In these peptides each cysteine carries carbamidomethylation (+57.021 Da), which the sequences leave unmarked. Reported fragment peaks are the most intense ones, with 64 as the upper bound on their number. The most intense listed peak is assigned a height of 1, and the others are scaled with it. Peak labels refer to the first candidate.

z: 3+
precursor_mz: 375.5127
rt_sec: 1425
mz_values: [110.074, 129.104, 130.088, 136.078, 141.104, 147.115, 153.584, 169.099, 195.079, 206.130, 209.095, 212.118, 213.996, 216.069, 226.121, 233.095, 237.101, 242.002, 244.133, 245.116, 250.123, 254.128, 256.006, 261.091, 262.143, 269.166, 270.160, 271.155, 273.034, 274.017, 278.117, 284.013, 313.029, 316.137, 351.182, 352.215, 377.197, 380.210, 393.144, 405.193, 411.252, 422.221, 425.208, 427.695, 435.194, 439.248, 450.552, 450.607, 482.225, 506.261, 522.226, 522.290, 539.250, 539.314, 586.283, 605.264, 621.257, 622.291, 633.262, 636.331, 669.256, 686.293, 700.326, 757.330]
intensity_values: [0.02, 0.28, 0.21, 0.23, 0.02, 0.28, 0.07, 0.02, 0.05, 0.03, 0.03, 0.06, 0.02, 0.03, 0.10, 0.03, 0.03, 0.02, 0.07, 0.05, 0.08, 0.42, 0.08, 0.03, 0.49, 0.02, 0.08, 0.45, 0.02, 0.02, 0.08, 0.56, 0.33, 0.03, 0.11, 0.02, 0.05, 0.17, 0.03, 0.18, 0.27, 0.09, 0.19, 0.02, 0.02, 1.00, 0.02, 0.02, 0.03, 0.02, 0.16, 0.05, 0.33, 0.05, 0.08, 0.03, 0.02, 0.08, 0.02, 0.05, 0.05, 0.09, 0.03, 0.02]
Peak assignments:
y1+: 147.115
y2+: 262.143
y3+: 425.208
y4+: 539.250
y5+: 686.293
y6+: 757.330
y7++: 427.695
b2+: 271.155
b4+: 439.248
b5+: 586.283
b6+: 700.326
y1-H2O+: 129.104
y1-NH3+: 130.088
y2-H2O+: 244.133
y2-NH3+: 245.116
y4-NH3+: 522.226
y5-CH4SO+: 622.291
b2-NH3+: 254.128
b3-NH3+: 351.182
b4-NH3+: 422.221
b6-CH4SO+: 636.331
a4+: 411.252
int. PA-CO: 141.104
int. PA: 169.099
int. NY-CO: 250.123
int. NY: 278.117
int. PAM[+15.9949]: 316.137
int. NYD: 393.144
imm. Y: 136.078
Ranking: {"NRPAM[+15.9949]NYDK": 0.99}
Error: +7.3 ppm
Cleavages seen: 7 of 8
Precursor neutral mass: 1123.516 Da
Residues whose order the peaks leave open: N1-R2

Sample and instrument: The material is from Homo sapiens. Digestion of the proteins employed trypsin. The data were collected using HCD fragmentation.